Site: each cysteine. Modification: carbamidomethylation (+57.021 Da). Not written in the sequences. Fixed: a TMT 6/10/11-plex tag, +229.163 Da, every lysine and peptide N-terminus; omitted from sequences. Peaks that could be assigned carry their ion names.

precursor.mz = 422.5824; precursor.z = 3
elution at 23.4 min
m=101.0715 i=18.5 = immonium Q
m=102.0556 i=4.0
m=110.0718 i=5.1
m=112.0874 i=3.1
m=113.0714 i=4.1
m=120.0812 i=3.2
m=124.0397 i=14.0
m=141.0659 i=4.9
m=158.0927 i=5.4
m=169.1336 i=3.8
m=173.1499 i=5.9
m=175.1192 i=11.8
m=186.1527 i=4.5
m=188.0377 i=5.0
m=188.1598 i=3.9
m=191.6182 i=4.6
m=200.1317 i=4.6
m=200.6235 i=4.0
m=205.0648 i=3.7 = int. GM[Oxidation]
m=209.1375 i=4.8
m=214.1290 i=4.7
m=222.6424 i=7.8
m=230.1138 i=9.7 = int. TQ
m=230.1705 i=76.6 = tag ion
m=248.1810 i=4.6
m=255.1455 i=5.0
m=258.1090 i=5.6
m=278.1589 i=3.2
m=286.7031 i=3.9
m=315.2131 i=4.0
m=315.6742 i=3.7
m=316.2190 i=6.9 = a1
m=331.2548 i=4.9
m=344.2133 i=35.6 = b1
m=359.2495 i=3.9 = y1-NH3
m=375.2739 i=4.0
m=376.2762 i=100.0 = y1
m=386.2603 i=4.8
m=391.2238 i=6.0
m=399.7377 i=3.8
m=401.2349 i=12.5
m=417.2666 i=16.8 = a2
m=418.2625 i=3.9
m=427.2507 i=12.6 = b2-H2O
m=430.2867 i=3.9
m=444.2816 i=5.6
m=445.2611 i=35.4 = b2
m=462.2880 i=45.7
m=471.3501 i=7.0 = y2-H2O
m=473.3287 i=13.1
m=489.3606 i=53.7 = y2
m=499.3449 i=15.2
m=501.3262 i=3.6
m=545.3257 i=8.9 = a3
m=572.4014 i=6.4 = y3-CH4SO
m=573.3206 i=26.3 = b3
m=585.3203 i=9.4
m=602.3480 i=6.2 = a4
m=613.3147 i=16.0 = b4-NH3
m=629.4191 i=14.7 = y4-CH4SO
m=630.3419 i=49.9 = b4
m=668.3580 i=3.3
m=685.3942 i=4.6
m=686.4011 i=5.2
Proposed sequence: NTQGM[Oxidation]LK - secure, 99%
Modifications: oxidation on M5
Chemical formula: C48[13C]8H98N12[15N]2O16S
Calculated monoisotopic mass: 1264.7215 Da
Precursor error: +3.1 ppm
Bond coverage: 6 of 6
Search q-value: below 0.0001
Protein match: Myosin-4 (Myh4, Q5SX39)
Taxon: Mus musculus
Order not shown by the fragments: none

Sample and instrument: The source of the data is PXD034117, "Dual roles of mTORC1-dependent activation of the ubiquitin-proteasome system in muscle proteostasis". The sample comes from Mus musculus. The sample: material: skeletal muscle. The digest was prepared with trypsin. MS instrument: Q Exactive HF.